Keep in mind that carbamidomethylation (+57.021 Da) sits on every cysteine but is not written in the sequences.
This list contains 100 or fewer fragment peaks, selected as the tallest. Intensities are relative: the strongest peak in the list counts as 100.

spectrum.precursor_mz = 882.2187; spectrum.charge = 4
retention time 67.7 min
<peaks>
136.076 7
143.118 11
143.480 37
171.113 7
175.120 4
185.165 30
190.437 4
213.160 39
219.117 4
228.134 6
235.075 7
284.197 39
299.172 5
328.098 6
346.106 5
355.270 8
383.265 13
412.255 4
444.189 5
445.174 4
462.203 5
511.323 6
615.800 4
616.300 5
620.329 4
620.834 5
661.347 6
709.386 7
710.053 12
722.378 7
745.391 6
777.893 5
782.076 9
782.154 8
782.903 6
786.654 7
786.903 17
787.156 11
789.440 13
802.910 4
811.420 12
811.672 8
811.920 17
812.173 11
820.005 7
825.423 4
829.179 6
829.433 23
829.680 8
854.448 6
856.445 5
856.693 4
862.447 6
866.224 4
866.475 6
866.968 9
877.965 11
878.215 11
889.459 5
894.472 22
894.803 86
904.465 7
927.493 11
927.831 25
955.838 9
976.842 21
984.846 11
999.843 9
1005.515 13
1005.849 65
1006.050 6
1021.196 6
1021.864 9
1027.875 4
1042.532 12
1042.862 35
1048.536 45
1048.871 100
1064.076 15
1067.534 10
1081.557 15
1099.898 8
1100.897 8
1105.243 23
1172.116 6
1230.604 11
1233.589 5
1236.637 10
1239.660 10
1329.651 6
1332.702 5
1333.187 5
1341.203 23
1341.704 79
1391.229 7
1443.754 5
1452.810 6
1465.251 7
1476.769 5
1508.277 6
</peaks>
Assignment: LVAVQSM(+15.99)VPLETDVRLLSDIVYYDKCLNVR selected as M+1 (prob. 40%); or LVAVQSM(+15.99)VPLETDVR(+0.98)LLSDIVYYDKCLNVR (prob. 5%)
Annotation under the best match:
136.076 Imm-Y
175.120 y1
185.165 a2
213.160 b2
284.197 b3
299.172 internal AVQ
355.270 a4
383.265 b4
462.203 internal VQSM(+15.99)
511.323 b5
615.800 y9(2+)
616.300 y9(2+) iso1
661.347 y5
709.386 y17(3+)
745.391 b7
789.440 y6
894.472 y22(3+)
894.803 y22(3+) iso1
904.465 y7
927.493 y23(3+)
927.831 y23(3+) iso1
1005.515 y25(3+)
1005.849 y25(3+) iso1
1067.534 y8
1230.604 y9
1329.651 y10
1341.203 y22(2+)
1341.704 y22(2+) iso1

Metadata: This sample is of Caenorhabditis elegans origin. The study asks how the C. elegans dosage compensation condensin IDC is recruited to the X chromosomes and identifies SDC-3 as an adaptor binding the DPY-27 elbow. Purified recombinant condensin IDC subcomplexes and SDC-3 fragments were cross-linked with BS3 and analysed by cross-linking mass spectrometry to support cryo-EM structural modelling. Recorded for this sample: treatment: BS3 cross-linking; dose: 0.5 mM BS3; extract: in-gel trypsin digest of cross-linked bands. Protease used: trypsin. Tandem mass spectra were obtained on Orbitrap Ascend.